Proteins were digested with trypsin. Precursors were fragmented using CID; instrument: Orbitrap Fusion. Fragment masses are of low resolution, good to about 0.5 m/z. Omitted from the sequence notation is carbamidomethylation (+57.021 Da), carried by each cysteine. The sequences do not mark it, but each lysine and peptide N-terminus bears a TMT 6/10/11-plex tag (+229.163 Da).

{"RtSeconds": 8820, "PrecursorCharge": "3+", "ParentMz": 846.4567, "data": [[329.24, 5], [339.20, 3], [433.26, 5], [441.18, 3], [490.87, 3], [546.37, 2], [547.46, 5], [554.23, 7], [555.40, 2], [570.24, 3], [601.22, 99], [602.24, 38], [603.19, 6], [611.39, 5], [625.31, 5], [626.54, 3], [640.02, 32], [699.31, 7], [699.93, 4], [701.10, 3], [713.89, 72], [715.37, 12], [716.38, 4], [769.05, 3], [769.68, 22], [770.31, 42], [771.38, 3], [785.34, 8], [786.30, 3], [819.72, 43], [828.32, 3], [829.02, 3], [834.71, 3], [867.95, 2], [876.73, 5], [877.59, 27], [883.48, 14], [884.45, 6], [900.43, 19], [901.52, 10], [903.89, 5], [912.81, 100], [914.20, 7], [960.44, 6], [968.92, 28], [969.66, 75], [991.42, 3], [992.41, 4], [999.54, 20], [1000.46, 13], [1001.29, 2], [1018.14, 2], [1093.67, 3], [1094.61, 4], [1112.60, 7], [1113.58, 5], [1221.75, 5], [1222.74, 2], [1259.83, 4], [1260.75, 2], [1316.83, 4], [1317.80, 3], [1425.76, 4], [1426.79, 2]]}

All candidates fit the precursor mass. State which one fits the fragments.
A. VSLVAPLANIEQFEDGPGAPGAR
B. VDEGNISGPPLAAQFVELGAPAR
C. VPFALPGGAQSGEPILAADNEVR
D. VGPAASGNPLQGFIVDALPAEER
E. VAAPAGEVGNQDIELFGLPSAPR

VGPAASGNPLQGFIVDALPAEER, labeled D. Matched b and y ion counts: 5 for A, 4 for B, 4 for C, 19 for D and 2 for E.

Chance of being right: 0.99
Interpreted peaks: 433.26 y3, 601.22 y5, 785.34 y7, 900.43 y8, 999.54 y9, 1112.60 y10, 1259.83 y11, 1316.83 y12, 992.41 y19(2+), 329.24 b1, 554.23 b4, 625.31 b5, 883.48 b8, 1093.67 b10, 1221.75 b11, 611.39 b11(2+), 640.02 b12(2+), 1425.76 b13, 713.89 b13(2+), 770.31 b14(2+), 819.72 b15(2+), 912.81 b17(2+), 968.92 b18(2+), 1094.61 y10-H2O, 555.40 b4 isotope, 602.24 y5 isotope, 786.30 y7 isotope, 884.45 b8 isotope, 901.52 y8 isotope, 1000.46 y9 isotope, 1113.58 y10 isotope, 1222.74 b11 isotope, 1317.80 y12 isotope, 1426.79 b13 isotope